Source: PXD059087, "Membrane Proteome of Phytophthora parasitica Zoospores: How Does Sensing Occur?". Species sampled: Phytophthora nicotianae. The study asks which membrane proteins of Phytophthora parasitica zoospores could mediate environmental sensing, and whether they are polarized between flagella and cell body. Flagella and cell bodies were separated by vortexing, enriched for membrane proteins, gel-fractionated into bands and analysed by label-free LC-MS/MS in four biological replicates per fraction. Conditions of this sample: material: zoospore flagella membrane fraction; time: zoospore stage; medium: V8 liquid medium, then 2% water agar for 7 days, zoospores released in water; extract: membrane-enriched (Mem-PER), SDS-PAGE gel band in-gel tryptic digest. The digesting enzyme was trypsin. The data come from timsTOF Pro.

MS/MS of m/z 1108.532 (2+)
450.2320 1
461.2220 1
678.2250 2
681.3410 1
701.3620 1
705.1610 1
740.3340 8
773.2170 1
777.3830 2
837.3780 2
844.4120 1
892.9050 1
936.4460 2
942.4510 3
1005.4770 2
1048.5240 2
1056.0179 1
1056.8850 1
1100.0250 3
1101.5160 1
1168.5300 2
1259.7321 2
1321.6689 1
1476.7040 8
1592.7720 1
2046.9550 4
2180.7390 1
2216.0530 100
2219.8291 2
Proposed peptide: AVYGSFDPPAYPVGNM(+15.99)VYPR
Est. probability: 0.90
Alternatives: nothing close
Modified residues: oxidation on M16
Formula: C103H146N24O29S
Calculated monoisotopic mass: 2215.0408 Da
Explained intensity: 76%
Bonds covered: 5 of 19
Residues whose order the peaks leave open: A1-D7, P9-A10, P12-N15, M16-R20
Interpreted peaks: prec = 2216.0530; b7 = 740.3340; prec-17^2 = 1100.0250; b11 = 1168.5300; b8 = 837.3780; y9 = 1048.5240; b10 = 1005.4770; y5 = 681.3410